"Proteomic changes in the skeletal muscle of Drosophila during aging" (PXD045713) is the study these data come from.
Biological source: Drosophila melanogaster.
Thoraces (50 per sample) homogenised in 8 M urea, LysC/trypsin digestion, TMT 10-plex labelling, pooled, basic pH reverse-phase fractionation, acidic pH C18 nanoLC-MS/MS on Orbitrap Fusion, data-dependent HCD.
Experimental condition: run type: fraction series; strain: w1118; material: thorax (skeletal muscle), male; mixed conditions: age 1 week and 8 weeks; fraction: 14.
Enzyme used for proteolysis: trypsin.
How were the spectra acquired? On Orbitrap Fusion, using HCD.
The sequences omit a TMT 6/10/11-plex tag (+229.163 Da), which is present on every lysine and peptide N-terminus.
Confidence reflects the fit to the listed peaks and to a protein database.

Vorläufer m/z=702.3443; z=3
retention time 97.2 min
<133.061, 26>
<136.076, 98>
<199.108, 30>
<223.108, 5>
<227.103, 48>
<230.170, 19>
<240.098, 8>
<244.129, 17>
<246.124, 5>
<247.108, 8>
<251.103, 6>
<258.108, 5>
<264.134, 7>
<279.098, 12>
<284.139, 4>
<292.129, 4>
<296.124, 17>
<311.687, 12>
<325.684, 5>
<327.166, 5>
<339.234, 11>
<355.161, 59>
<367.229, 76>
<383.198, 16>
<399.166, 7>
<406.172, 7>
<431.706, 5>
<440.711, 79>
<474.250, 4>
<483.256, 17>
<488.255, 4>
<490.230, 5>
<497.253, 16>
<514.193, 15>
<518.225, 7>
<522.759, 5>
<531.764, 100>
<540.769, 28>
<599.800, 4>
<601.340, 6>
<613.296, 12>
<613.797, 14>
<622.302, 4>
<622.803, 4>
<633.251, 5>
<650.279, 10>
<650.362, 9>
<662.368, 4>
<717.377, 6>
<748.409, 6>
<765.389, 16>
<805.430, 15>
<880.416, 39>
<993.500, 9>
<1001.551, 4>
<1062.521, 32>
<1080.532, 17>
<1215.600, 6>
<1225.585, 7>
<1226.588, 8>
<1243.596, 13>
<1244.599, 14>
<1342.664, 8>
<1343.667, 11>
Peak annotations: 133.061 y1, 136.076 imm. Y, 199.108 PE-CO internal, 223.108 SY-CO internal, 227.103 PE internal, 230.170 intact tag, 240.098 EQ-H2O internal, 251.103 SY internal, 258.108 EQ internal, 264.134 QY-CO internal, 279.098 y2-NH3, 284.139 PW internal, 292.129 QY internal, 296.124 y2, 325.684 b3 2+, 339.234 a1, 355.161 PEQ internal, 367.229 b1, 383.198 b4 2+, 399.166 PWD internal, 406.172 y3-H2O, 431.706 b5-H2O 2+, 440.711 b5 2+, 497.253 b6 2+, 514.193 PWDD internal, 518.225 PEQY internal, 531.764 b7-H2O 2+, 540.769 b7 2+, 613.296 b8-H2O 2+, 613.797 b8-H2O 2+ isotope, 622.302 b8 2+, 622.803 b8 2+ isotope, 633.251 y5-NH3, 650.279 y5, 650.362 b3, 765.389 b4, 880.416 b5, 993.500 b6, 1062.521 b7-H2O, 1080.532 b7, 1215.600 a8, 1225.585 b8-H2O, 1226.588 b8-H2O isotope, 1243.596 b8, 1244.599 b8 isotope, 1342.664 b9, 1343.667 b9 isotope
What it could be:
#1 HPWDDISYVIPEQYN 99%
Molecular formula: C95[13C]4H138N21[15N]O29 | Matched intensity: 88% | Bonds covered: 11 of 14 | Observed mass: 2104.011 Da